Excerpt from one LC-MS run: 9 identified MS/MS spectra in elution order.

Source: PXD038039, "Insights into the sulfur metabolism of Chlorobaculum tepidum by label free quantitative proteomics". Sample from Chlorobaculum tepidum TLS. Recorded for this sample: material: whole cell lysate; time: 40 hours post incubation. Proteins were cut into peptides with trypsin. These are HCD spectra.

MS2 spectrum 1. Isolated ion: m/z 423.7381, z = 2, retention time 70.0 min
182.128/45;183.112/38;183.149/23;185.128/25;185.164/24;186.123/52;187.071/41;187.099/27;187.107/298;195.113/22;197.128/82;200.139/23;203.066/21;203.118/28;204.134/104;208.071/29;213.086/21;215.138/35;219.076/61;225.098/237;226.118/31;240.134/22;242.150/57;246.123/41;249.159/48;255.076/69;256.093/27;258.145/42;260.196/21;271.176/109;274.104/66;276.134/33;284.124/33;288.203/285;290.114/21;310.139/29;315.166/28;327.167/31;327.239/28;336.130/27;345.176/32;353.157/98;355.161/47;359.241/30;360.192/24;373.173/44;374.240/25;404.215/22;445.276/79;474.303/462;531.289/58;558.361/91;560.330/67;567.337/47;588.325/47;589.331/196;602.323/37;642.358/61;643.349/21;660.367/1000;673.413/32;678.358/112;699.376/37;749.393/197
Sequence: SVADSVLR
How sure: 99%
Formula: C35H63N11O13
Monoisotopic mass: 845.4607 Da
Matched intensity: 53%
Order not shown by the fragments: S1-V2, S5-V6, L7-R8
Assigned peaks: 288.203: y2 | 474.303: y4 | 589.331: y5 | 660.367: y6 | 187.107: b2 | 258.145: b3 | 373.173: b4 | 271.176: y2-NH3 | 642.358: y6-H2O | 240.134: b3-H2O | 355.161: b4-H2O | 345.176: a4 | 187.071: AD internal | 203.066: DS internal | 256.093: ADS-H2O internal | 274.104: ADS internal

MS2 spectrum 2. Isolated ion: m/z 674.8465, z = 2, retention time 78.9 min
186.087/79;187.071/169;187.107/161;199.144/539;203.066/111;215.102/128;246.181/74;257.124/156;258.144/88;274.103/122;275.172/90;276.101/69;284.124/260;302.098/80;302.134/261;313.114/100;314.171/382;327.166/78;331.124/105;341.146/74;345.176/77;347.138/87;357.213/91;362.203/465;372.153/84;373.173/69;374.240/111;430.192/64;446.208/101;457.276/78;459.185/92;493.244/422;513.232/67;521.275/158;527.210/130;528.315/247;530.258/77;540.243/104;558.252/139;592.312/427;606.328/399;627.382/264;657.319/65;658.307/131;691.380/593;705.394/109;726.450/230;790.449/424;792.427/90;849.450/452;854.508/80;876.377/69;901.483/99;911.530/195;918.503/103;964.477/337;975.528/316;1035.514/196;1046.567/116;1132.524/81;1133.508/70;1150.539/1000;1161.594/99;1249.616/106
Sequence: VVDADGSVLMSQK
How sure: 90%
Formula: C56H97N15O21S
Monoisotopic mass: 1347.6704 Da
Matched intensity: 47%
Order not shown by the fragments: Q12-K13
Assigned peaks: 275.172: y2 | 362.203: y3 | 493.244: y4 | 606.328: y5 | 705.394: y6 | 792.427: y7 | 849.450: y8 | 964.477: y9 | 1035.514: y10 | 1150.539: y11 | 1249.616: y12 | 199.144: b2 | 314.171: b3 | 258.144: y2-NH3 | 345.176: y3-NH3 | 1132.524: y11-H2O | 1133.508: y11-NH3 | 187.071: DA internal | 215.102: VD internal | 302.098: DAD internal | 331.124: ADGS internal | 347.138: MSQ internal | 357.213: GSVL internal
Probably co-isolated: VSDAGQVVAM(+15.99)QVK, 2+, precursor 674.35. Ions: 187.107: b2 | 246.181: y2 | 302.134: b3 | 373.173: b4 | 374.240: y3 | 430.192: b5 | 521.275: y4 | 558.252: b6 | 592.312: y5 | 657.319: b7 | 691.380: y6 | 790.449: y7 | 918.503: y8 | 975.528: y9 | 1046.567: y10 | 1161.594: y11

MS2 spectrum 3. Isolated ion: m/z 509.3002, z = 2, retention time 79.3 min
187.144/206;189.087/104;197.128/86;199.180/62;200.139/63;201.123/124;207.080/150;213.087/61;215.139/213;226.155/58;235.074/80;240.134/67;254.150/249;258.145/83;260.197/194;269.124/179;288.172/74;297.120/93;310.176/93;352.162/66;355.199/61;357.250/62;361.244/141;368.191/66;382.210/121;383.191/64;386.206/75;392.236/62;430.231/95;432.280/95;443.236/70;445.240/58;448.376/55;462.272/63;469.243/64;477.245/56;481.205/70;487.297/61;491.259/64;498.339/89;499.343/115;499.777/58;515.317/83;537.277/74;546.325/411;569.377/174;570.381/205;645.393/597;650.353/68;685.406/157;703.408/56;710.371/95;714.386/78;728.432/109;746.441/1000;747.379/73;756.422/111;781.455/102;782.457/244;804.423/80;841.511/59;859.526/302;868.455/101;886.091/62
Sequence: GTLTVNATLK
How sure: 99%
Formula: C44H80N12O15
Monoisotopic mass: 1016.5866 Da
Matched intensity: 40%
Order not shown by the fragments: G1-T2, L9-K10
Assigned peaks: 260.197: y2 | 361.244: y3 | 432.280: y4 | 546.325: y5 | 645.393: y6 | 746.441: y7 | 859.526: y8 | 728.432: y7-H2O | 841.511: y8-H2O | 254.150: b3-H2O | 355.199: b4-H2O | 386.206: TVNA internal

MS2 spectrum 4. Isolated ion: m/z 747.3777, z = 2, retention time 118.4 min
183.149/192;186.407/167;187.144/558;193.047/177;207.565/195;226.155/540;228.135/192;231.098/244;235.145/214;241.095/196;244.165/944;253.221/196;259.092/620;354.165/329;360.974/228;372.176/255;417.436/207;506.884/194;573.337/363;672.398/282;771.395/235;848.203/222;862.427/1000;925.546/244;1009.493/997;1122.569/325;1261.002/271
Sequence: EELLFTQEELSR
How sure: 90%
Formula: C65H104N16O24
Monoisotopic mass: 1492.7409 Da
Matched intensity: 39%
Order not shown by the fragments: T6-R12
Assigned peaks: 862.427: y7 | 1009.493: y8 | 1122.569: y9 | 259.092: b2 | 372.176: b3 | 354.165: b3-H2O | 231.098: a2

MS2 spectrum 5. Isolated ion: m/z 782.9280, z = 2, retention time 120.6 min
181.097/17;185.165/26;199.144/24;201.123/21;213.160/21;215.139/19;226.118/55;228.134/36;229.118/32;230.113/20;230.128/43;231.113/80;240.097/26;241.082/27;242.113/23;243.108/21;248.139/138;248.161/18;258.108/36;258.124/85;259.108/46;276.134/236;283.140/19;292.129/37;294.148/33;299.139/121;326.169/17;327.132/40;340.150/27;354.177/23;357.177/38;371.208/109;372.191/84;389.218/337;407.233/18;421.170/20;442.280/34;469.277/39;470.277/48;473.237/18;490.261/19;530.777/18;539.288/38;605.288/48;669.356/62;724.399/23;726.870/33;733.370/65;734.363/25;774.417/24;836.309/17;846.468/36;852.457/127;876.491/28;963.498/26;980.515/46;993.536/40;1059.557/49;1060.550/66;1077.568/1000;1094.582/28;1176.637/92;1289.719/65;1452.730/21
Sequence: QFLVPQGASYTVVR
How sure: 90%
Formula: C72H113N19O20
Monoisotopic mass: 1563.8409 Da
Matched intensity: 69%
Order not shown by the fragments: Q1-F2, G7-A8, S9-R14
Assigned peaks: 724.399: y6 | 852.457: y8 | 980.515: y9 | 1077.568: y10 | 539.288: y10++ | 1176.637: y11 | 1289.719: y12 | 276.134: b2 | 389.218: b3 | 963.498: y9-NH3 | 1059.557: y10-H2O | 1060.550: y10-NH3 | 530.777: y10-NH3++ | 258.124: b2-H2O | 259.108: b2-NH3 | 371.208: b3-H2O | 372.191: b3-NH3 | 470.277: b4-H2O | 248.139: a2 | 774.417: precursor-NH3++ | 185.165: LV-CO internal | 199.144: VV internal | 201.123: TV internal | 213.160: LV internal | 226.118: PQ internal | 283.140: PQG internal | 354.177: PQGA internal
Probably co-isolated: YYQEVVLTEQTFIKDQNTK, 3+, precursor 783.06. Ions: 248.161: y2 | 327.132: b2 | 490.261: y4 | 605.288: y5 | 846.468: y7 | 993.536: y8 | 1094.582: y9 | 1452.730: y12

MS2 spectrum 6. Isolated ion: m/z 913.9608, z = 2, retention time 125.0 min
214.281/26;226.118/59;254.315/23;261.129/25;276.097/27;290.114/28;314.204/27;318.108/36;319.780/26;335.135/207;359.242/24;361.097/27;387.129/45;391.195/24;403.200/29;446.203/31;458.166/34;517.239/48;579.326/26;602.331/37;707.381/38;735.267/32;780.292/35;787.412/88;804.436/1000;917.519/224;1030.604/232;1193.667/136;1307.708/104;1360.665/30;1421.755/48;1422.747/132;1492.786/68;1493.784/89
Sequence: NGYANNYLIPQGYAIR
How sure: 99%
Formula: C83H123N23O24
Monoisotopic mass: 1825.9111 Da
Matched intensity: 82%
Order not shown by the fragments: N1-Y3, G12-Y13, A14-R16
Assigned peaks: 359.242: y3 | 579.326: y5 | 707.381: y6 | 804.436: y7 | 917.519: y8 | 1030.604: y9 | 1193.667: y10 | 1307.708: y11 | 1421.755: y12 | 1492.786: y13 | 335.135: b3 | 787.412: y7-NH3 | 318.108: b3-NH3 | 780.292: b7-NH3 | 226.118: PQ internal | 391.195: NYL internal | 446.203: PQGY internal | 517.239: PQGYA internal | 1493.784: y13 M+1

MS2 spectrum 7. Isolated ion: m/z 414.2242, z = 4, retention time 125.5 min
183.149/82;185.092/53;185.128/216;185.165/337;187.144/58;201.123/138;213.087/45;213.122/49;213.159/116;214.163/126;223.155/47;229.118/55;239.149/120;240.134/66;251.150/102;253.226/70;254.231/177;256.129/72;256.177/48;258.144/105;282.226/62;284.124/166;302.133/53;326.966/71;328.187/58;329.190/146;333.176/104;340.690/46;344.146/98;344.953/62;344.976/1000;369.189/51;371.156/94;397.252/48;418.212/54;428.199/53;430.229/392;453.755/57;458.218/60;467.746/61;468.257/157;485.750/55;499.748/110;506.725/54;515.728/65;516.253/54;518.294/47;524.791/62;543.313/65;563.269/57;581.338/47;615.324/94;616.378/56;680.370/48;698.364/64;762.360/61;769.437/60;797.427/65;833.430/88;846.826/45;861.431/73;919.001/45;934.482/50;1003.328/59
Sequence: LVRPDFM(+15.99)VHLPGEK
How sure: 90%
Formula: C75H120N20O20S
Monoisotopic mass: 1652.8708 Da
Matched intensity: 20%
Order not shown by the fragments: L1-V2, R3-D5, F6-V8, G12-K14
Assigned peaks: 333.176: y3 | 430.229: y4 | 543.313: y5 | 680.370: y6 | 340.690: y6++ | 213.159: b2 | 581.338: b5 | 258.144: y2-H2O | 185.165: a2

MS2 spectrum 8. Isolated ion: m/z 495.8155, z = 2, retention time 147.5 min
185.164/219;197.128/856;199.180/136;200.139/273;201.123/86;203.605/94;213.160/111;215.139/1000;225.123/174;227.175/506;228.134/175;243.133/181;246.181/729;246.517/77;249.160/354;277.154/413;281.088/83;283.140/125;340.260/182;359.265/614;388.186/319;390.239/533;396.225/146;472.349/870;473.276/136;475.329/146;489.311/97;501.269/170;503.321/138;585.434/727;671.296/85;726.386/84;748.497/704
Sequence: ELYLLLVK
How sure: 99%
Formula: C49H83N9O12
Monoisotopic mass: 989.6161 Da
Matched intensity: 77%
Order not shown by the fragments: E1-L2, V7-K8
Assigned peaks: 246.181: y2 | 359.265: y3 | 472.349: y4 | 585.434: y5 | 748.497: y6 | 243.133: b2 | 225.123: b2-H2O | 388.186: b3-H2O | 501.269: b4-H2O | 215.139: a2 | 185.164: LV-CO internal | 199.180: LL-CO internal | 213.160: LV internal | 227.175: LL internal | 249.160: LY-CO internal | 277.154: LY internal | 340.260: LLL internal | 390.239: LYL internal | 503.321: LYLL internal

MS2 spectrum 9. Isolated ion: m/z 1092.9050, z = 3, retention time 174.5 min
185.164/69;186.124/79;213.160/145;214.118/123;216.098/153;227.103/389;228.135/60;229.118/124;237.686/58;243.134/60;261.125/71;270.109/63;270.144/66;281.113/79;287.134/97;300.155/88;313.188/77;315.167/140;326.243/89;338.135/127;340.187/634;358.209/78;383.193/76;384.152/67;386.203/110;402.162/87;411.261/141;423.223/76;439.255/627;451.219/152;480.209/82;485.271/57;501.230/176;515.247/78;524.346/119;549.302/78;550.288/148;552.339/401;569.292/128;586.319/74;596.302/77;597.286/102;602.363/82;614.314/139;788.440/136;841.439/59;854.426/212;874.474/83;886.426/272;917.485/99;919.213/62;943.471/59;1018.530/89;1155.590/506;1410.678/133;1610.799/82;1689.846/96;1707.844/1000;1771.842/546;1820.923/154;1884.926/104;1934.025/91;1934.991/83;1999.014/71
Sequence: LDATNVVQPEIVIIPSIGM(+15.99)DHTEWLGGSLR
How sure: 90%
Formula: C145H234N38O46S
Monoisotopic mass: 3275.6860 Da
Matched intensity: 70%
Order not shown by the fragments: L1-D2, T4-N5, V7-Q8, P9-I13, P15-D20, L25-R30
Assigned peaks: 602.363: y6 | 788.440: y7 | 917.485: y8 | 1018.530: y9 | 1155.590: y10 | 1771.842: y16 | 886.426: y16++ | 1884.926: y17 | 229.118: b2 | 300.155: b3 | 515.247: b5 | 614.314: b6 | 841.439: b8 | 358.209: y3-NH3 | 569.292: y10-H2O++ | 1410.678: y13-CH4SO | 1610.799: y15-CH4SO | 1707.844: y16-CH4SO | 854.426: y16-CH4SO++ | 1820.923: y17-CH4SO | 383.193: b4-H2O | 596.302: b6-H2O | 597.286: b6-NH3 | 586.319: a6 | 228.135: LGG internal | 287.134: ATN internal | 313.188: NVV internal | 315.167: TNV internal | 326.243: IVI internal | 340.187: PEI internal | 386.203: ATNV internal | 402.162: DATN internal | 411.261: IIPS internal | 439.255: PEIV internal | 552.339: PEIVI internal